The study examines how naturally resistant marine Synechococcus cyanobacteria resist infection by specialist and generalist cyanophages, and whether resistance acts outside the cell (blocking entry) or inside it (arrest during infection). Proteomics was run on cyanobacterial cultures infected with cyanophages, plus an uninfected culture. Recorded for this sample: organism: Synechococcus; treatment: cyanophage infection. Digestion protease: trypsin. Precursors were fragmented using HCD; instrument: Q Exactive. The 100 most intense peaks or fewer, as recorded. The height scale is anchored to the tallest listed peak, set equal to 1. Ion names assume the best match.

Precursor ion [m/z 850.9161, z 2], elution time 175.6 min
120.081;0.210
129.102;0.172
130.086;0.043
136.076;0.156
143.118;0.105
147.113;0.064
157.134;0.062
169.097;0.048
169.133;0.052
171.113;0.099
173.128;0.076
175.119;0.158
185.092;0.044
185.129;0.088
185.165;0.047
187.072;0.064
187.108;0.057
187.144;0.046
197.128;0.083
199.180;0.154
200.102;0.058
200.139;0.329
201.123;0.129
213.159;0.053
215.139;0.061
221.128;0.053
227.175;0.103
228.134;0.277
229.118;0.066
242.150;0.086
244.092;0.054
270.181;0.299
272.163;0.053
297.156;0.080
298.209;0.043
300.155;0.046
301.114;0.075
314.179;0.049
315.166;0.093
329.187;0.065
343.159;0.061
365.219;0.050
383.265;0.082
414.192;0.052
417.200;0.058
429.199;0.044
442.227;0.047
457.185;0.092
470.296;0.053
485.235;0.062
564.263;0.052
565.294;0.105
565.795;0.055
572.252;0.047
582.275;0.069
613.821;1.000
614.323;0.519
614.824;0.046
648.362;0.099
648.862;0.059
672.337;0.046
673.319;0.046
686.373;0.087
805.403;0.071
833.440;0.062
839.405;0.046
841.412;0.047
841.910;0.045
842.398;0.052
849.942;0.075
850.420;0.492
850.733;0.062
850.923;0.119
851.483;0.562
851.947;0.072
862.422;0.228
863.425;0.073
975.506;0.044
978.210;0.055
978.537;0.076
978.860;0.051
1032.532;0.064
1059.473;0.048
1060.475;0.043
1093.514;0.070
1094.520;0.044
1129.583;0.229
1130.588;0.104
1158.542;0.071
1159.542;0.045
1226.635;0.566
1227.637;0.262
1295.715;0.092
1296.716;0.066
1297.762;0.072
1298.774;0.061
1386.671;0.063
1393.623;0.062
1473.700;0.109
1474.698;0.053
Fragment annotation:
ion	m/z
y12++	613.821
y12	1226.635
y12++ iso1	614.323
a2	200.139
b2	228.134
y12 iso1	1227.637
y11	1129.583
y8	862.422
Imm-F	120.081
y1	175.119
int LS	201.123
y14	1473.700
int GL-CO	143.118
y11++	565.294
y11 iso1	1130.588
int GL	171.113
b3	315.166
b4-H2O	457.185
b3-H2O	297.156
int LS-CO	173.128
y8 iso1	863.425
y7	805.403
y10	1032.532
y13	1386.671
y11++ iso1	565.795
y14 iso1	1474.698
prec-NH3++	842.398
int PPGL	365.219
b5	572.252
y12++ iso2	614.824
b8	839.405
y9	975.506
Rank 1: (cam)-GLSC(cam)PPGLGPFTMGPR
Est. probability: 70%
Precursor neutral mass: 1699.818 Da